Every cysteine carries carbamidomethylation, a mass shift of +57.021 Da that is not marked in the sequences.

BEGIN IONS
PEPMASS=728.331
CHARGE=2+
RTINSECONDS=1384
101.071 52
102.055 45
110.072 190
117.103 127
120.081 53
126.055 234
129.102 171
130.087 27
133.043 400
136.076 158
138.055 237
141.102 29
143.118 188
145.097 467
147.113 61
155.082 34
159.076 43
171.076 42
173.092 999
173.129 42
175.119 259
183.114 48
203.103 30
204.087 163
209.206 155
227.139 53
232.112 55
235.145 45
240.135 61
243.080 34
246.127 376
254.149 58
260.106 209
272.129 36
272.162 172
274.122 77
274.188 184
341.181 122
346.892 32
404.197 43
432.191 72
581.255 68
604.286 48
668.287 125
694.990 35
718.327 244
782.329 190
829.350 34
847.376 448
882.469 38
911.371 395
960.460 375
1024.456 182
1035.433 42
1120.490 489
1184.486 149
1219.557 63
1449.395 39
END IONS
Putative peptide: TAVCIENSCM[Oxidation]VR
Certainty: very high
Modifications: oxidation on M10; Chemical formula: C56H98N18O21S3; Monoisotopic mass: 1454.6316 Da; Matched intensity: 63%; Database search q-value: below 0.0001; Protein's organism: Felis catus
Peaks accounted for:
173.092 b2+
1120.490 y9-CH4SO+
145.097 a2+
847.376 y7-CH4SO+
133.043 imm. C(cam)
911.371 y7+
960.460 y8-CH4SO+
175.119 y1+
718.327 y6-CH4SO+
782.329 y6+
274.188 y2+
1024.456 y8+
272.162 b3+
1184.486 y9+
668.287 y5+
432.191 b4+
581.255 y4+
1219.557 y10-CH4SO+
254.149 b3-H2O+
604.286 y5-CH4SO+
102.055 imm. E
404.197 y3-NH3+
1035.433 b9+
155.082 b2-H2O+

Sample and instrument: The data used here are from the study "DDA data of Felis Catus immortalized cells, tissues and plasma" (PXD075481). The biological material was derived from Felis catus. Conditions of this sample: material: brain tissue; health: healthy. Peptides were produced with trypsin as the protease. Peptides were fragmented with HCD and the spectra were recorded on Q Exactive HF.